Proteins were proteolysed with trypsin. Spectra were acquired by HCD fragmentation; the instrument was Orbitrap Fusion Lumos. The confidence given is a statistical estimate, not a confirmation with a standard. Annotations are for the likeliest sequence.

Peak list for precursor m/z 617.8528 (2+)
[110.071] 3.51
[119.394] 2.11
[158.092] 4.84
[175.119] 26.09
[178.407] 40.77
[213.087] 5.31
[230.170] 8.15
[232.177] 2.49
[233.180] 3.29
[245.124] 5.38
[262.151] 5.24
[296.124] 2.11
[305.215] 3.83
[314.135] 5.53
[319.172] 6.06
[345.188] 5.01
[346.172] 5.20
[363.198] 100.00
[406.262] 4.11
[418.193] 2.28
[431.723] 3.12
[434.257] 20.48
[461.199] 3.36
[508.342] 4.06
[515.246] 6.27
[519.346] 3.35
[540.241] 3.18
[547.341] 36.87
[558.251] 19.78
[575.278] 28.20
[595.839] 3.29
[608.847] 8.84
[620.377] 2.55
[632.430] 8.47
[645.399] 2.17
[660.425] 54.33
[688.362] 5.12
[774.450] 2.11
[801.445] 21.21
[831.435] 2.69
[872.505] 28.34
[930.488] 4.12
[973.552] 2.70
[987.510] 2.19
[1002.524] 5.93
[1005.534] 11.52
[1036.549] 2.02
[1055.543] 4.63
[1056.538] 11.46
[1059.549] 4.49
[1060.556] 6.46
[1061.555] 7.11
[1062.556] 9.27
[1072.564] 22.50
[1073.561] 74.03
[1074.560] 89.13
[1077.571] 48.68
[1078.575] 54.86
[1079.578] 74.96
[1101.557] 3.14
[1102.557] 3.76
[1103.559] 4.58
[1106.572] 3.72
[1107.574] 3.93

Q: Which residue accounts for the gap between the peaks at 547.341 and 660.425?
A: The match is leucine or isoleucine (L/I): gap 113.084, residue mass 113.084.

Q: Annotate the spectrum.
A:
175.12: y(1) +R
262.15: y(2) +S
363.20: y(3) +T
575.28: y(5) +PD
688.36: y(6) +I
801.45: y(7) +L
434.26: b(1) +(tmtpro)-E
547.34: b(2) +L
660.43: b(3) +I
872.51: b(5) +PD
973.55: b(6) +T
158.09: y(1)-NH3
245.12: y(2)-NH3
345.19: y(3)-H2O
346.17: y(3)-NH3
461.20: y(4)-NH3
558.25: y(5)-NH3
406.26: a(1)
519.35: a(2)
632.43: a(3)
608.85: parent-H2O^2
213.09: internal-PD
296.12: internal-PDT-H2O
314.14: internal-PDT
305.22: tag ion

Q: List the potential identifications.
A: (tmtpro)-ELIPDTSR
Reliability: 0.99
Alternatives: none

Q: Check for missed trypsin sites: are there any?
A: No, none.

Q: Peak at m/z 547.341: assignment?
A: The signal at m/z 547.341 is annotated b(2): the first 2 residues (EL), charge 1+.

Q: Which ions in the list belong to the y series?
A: y1, y2, y3, y5, y6 and y7.